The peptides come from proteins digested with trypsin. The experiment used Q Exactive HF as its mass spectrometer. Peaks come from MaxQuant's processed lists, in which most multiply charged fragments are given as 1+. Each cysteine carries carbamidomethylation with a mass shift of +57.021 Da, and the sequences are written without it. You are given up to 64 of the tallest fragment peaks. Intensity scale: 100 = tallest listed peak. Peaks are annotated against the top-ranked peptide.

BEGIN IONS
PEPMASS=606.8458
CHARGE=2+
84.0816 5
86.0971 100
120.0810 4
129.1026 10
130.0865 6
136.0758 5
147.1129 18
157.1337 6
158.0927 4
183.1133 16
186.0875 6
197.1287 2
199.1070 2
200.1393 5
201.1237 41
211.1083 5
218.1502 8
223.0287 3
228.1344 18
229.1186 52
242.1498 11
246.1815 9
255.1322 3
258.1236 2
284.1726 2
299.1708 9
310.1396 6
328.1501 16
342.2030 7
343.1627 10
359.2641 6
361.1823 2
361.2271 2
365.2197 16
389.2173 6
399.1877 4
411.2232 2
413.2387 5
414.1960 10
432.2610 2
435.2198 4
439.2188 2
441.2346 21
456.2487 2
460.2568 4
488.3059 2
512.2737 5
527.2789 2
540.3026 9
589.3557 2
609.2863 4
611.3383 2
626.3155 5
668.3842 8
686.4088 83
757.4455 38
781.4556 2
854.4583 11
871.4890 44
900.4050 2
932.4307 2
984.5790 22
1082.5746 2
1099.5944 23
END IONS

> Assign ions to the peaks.
147.1129 y1, 246.1815 y2, 359.2641 y3, 488.3059 y4, 589.3557 y5, 686.4088 y6, 757.4455 y7, 871.4890 y8, 984.5790 y9, 1099.5944 y10, 229.1186 b2, 342.2030 b3, 456.2487 b4, 527.2789 b5, 129.1026 y1-H2O, 130.0865 y1-NH3, 854.4583 y8-NH3, 1082.5746 y10-NH3, 211.1083 b2-H2O, 439.2188 b4-NH3, 201.1237 a2, 158.0927 NA-CO internal, 186.0875 NA internal, 199.1070 PT internal, 200.1393 LN-CO internal, 228.1344 LN internal, 299.1708 LNA internal, 310.1396 PTE-H2O internal, 328.1501 PTE internal, 343.1627 DLN internal, 399.1877 APTE internal, 414.1960 DLNA internal, 441.2346 PTEI internal, 540.3026 PTEIV internal, 84.0816 imm K-NH3, 86.0971 imm L/I

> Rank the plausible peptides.
IDLNAPTEIVK (confident)